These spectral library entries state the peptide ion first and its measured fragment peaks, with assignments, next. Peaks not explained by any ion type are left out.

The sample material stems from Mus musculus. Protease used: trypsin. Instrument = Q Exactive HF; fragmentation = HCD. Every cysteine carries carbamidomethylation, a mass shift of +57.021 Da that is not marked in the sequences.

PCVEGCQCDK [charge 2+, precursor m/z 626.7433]
129.102  15 <y1-H2O>
130.086  9 <y1-NH3>
133.043  17 <immonium C(cam)>
147.112  15 <y1>
230.095  58 <a2>
232.111  24 <CV-CO internal>
258.090  100 <b2>
260.106  10 <CV internal>
262.139  10 <y2>
289.095  5 <CQ internal>
346.116  5 <GCQ internal>
357.158  22 <b3>
389.145  5 <CVE internal>
422.170  24 <y3>
486.201  9 <b4>
532.217  5 <y4-H2O>
533.202  9 <y4-NH3>
550.228  7 <y4>
710.258  8 <y5>
767.281  40 <y6>
878.312  12 <y7-H2O>
896.322  43 <y7>
995.391  48 <y8>
1138.393  4 <y9-NH3>
1155.421  30 <y9>
Confidence: confident

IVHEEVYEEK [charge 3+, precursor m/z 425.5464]
129.102  55 <y1-H2O>
130.086  34 <y1-NH3>
136.075  100 <immonium Y>
147.112  46 <y1>
185.165  16 <a2>
209.139  11 <VH-CO internal>
237.134  45 <VH internal>
240.134  15 <b4 2+>
258.144  48 <y2-H2O>
265.117  13 <YE-CO internal>
267.108  23 <HE internal>
276.155  45 <y2>
293.112  21 <YE internal>
350.218  23 <b3>
366.176  14 <VHE internal>
378.140  13 <HEE-H2O internal>
387.186  42 <y3-H2O>
396.151  20 <HEE internal>
405.199  15 <y3>
479.261  16 <b4>
495.217  20 <VHEE internal>
531.739  37 <y8 2+>
568.260  43 <y4>
581.273  14 <y9 2+>
608.303  40 <b5>
925.415  21 <y7>
Confidence: confident

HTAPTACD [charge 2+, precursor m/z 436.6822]
133.043  100 <immonium C(cam)>
204.079  3 <AC-CO internal>
221.103  5 <b2-H2O>
232.074  7 <AC internal>
239.113  37 <b2>
245.624  11 <b5-H2O 2+>
252.133  4 <TAP-H2O internal>
270.143  3 <TAP internal>
276.064  17 <y2-H2O>
281.141  22 <b6-H2O 2+>
292.139  8 <b3-H2O>
294.074  50 <y2>
310.150  26 <b3>
490.240  39 <b5-H2O>
508.251  21 <b5>
551.291  10 <a6>
561.277  27 <b6-H2O>
579.287  25 <b6>
Confidence: probable

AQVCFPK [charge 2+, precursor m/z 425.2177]
120.081  70 <immonium F>
129.102  28 <y1-H2O>
130.086  16 <y1-NH3>
147.112  27 <y1>
183.075  35 <b2-NH3>
200.102  61 <b2>
244.165  100 <y2>
391.232  26 <y3>
551.265  26 <y4>
650.332  55 <y5>
761.361  27 <y6-NH3>
Confidence: confident